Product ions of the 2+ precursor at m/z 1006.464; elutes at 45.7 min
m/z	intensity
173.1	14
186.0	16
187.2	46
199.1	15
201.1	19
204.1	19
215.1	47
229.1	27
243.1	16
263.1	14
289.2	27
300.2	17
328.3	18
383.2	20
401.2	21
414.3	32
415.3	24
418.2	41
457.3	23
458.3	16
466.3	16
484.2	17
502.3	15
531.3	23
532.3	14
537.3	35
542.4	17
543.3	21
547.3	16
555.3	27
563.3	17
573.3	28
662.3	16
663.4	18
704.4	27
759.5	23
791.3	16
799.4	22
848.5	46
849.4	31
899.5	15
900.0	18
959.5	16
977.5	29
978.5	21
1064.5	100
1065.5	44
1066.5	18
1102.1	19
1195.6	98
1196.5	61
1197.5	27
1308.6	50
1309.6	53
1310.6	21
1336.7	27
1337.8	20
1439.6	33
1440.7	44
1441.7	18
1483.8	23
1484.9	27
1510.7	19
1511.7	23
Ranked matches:
1. DLATTAMLMSEGEMIENR (confidence 99%)
Modified residues: none | Chemical formula: C81H138N22O31S3 | Intensity explained: 52% | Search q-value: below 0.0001 | Protein match: Polyprenyl synthetase (Nmar_0287, A9A3Z9) | Protein positions: 139-156 | Precursor neutral mass: 2010.913 Da | Residues whose order the peaks leave open: D1-L2, N17-R18
Labelled peaks: {"1064.5": "y9", "1195.6": "y10", "1196.5": "y10 iso1", "1308.6": "y11", "848.5": "y7", "1065.5": "y9 iso1", "418.2": "y3", "1439.6": "y12", "849.4": "y7 iso1", "977.5": "y8", "573.3": "b6", "229.1": "b2", "555.3": "b6-18", "704.4": "b7", "289.2": "y2", "531.3": "y4", "799.4": "b8-18", "401.2": "b4", "978.5": "y8 iso1", "383.2": "b4-18", "1510.7": "y13", "201.1": "a2", "300.2": "b3", "484.2": "b5-18", "959.5": "y8-18", "791.3": "y6", "662.3": "y5", "502.3": "b5"}

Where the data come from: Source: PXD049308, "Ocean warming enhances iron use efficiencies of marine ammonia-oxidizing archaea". Sample: Nitrosopumilus maritimus SCM1. Mid-exponential cells; proteins extracted by modified bead-beating method, trypsin digested; LC-MS/MS on Dionex nanoLC coupled to Thermo Orbitrap Fusion. The sample: strain: SCM1; material: whole cells; medium: trace metal clean medium with 1 mM ammonia. Proteolysis: trypsin. The mass spectrometer used for acquisition was Orbitrap Fusion. Fragment masses are of low resolution, good to about 0.5 m/z.